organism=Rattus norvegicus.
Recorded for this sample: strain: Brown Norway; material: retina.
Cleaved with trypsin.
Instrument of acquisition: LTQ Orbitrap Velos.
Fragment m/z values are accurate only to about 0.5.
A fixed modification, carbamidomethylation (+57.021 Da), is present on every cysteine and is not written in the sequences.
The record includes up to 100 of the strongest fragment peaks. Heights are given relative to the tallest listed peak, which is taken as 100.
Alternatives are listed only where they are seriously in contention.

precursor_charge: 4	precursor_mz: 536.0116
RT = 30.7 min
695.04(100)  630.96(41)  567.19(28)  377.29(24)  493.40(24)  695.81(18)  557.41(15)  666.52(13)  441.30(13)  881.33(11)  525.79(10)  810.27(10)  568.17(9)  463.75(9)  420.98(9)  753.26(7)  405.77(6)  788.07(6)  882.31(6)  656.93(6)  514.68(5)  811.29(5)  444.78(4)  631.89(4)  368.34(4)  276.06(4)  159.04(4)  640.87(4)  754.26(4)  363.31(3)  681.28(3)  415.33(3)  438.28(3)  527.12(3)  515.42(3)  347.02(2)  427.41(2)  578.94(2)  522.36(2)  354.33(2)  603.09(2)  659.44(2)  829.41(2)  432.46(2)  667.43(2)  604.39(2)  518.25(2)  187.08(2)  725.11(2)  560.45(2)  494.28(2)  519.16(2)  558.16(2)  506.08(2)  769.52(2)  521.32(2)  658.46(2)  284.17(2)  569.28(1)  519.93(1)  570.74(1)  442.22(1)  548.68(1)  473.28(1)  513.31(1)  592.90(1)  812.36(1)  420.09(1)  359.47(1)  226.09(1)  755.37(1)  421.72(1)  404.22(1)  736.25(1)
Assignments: 493.40 (y8^2) | 557.41 (y9^2 +Q) | 630.96 (y10^2 +F) | 666.52 (y11^2 +A) | 695.04 (y12^2 +G) | 463.75 (y12^3) | 788.07 (y13^2 +W) | 525.79 (y13^3) | 438.28 (b3 +HWN) | 567.19 (b4 +E) | 753.26 (b5 +W) | 377.29 (b5^2) | 810.27 (b6 +G) | 405.77 (b6^2) | 881.33 (b7 +A) | 441.30 (b7^2) | 514.68 (b8^2 +F) | 578.94 (b9^2 +Q) | 420.98 (y10^3 or b3-NH3) | 159.04 (immonium W) | 568.17 (b4 isotope) | 754.26 (b5 isotope) | 811.29 (b6 isotope) | 882.31 (b7 isotope)
Proposed peptide: HWNEWGAFQPQMQAVRR, probability 99%
Mods: none | Chemical formula: C96H137N31O24S | Explained intensity: 75% | Bonds covered: 7 of 16 | Protein match: Beta-crystallin B1 (Crybb1, P02523) | Position in protein: 213-229 | Neutral mass: 2140.017 Da